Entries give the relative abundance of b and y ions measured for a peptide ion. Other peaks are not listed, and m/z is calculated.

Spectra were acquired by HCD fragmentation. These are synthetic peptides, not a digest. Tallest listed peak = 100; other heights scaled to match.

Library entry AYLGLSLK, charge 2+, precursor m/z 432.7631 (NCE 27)
147.113 [3] "y1"
235.108 [32] "b2"
260.197 [4] "y2"
315.713 [3] "y6^2+"
347.229 [7] "y3"
348.192 [2] "b3"
397.245 [2] "y7^2+"
405.213 [1] "b4"
460.313 [4] "y4"
517.334 [52] "y5"
605.329 [1] "b6"
630.419 [100] "y6"
793.482 [7] "y7"

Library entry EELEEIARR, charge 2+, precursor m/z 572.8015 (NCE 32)
175.119 [68] "y1"
258.174 [14] "y4^2+"
259.092 [63] "b2"
322.696 [38] "y5^2+"
331.220 [4] "y2"
372.177 [18] "b3"
387.217 [12] "y6^2+"
402.257 [9] "y3"
443.759 [100] "y7^2+"
501.219 [8] "b4"
508.280 [52] "y8^2+"
515.341 [16] "y4"
630.262 [6] "b5"
644.384 [15] "y5"
743.346 [2] "b6"
773.426 [15] "y6"
814.383 [1] "b7"
886.510 [9] "y7"
970.484 [31] "b8"

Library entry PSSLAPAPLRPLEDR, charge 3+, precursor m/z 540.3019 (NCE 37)
175.119 [65] "y1"
185.092 [24] "b2"
272.124 [17] "b3"
290.146 [36] "y2"
385.208 [5] "b4"
498.285 [16] "y8^2+"
533.804 [7] "y9^2+"
582.330 [83] "y10^2+"
617.849 [54] "y11^2+"
629.325 [15] "y5"
674.391 [28] "y12^2+"
717.907 [58] "y13^2+"
761.423 [100] "y14^2+"

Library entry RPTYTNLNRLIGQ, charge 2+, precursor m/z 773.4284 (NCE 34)
147.076 [100] "y1"
204.098 [32] "y2"
254.161 [12] "b2"
317.182 [14] "y3"
518.272 [8] "b4"
558.799 [47] "b9^2+"
615.341 [10] "b10^2+"
619.320 [12] "b5"
671.883 [9] "b11^2+"
695.378 [11] "y12^2+"
700.394 [31] "b12^2+"
700.410 [31] "y6"
733.363 [27] "b6"
846.447 [20] "b7"
927.537 [8] "y8"
960.490 [17] "b8"
1028.585 [13] "y9"
1191.648 [13] "y10"
1292.696 [19] "y11"
1389.749 [79] "y12"

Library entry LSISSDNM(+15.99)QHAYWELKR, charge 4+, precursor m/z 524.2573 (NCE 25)
175.119 [3] "y1"
201.123 [45] "b2"
401.239 [1] "b4"
483.264 [3] "y7^2+"
536.253 [8] "y12^3+"
551.793 [3] "y8^2+"
565.263 [28] "y13^3+"
594.274 [100] "y14^3+"
631.969 [51] "y15^3+"
660.979 [16] "y16^3+"
689.340 [2] "y10^2+"
746.362 [10] "y11^2+"
803.875 [18] "y12^2+"
847.391 [32] "y13^2+"
864.377 [2] "b8"
890.907 [74] "y14^2+"